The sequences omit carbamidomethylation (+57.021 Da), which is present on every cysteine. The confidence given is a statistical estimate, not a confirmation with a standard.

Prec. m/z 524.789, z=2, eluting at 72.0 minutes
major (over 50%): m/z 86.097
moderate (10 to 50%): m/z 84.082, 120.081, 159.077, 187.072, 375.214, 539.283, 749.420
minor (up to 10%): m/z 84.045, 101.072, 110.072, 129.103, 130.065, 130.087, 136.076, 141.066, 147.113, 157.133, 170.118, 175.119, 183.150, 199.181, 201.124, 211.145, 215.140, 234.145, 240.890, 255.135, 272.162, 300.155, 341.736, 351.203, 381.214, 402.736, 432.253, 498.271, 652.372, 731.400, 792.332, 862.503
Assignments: 84.08 = Imm-K-NH3, 86.10 = Imm-L/I, 120.08 = Imm-F, 129.10 = y1-H2O, 130.09 = y1-NH3, 147.11 = y1, 159.08 = a2, 183.15 = internal LP-CO, 187.07 = b2, 211.15 = internal LP, 234.15 = y2, 272.16 = a3, 300.16 = b3, 375.21 = y7(2+), 381.21 = y3, 539.28 = y5, 652.37 = y6, 749.42 = y7, 862.50 = y8
Assignment: DALPLGTFSK
Match probability: 0.99
Modified residues: none; Molecular formula: C48H77N11O15; Backbone bonds with an ion: 7 of 9; Source protein: Uncharacterized protein C2orf42 (C2orf42, Q9NWW7); Residues: 423-432; Organism: Homo sapiens; Observed mass: 1047.563 Da

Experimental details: The sample under study is from Homo sapiens. Sample conditions: treatment: SP1 motif DNA; method: label-free; reduction/alkylation: TCEP and MMTS. Proteins were proteolysed with trypsin. Fragmentation mode: HCD.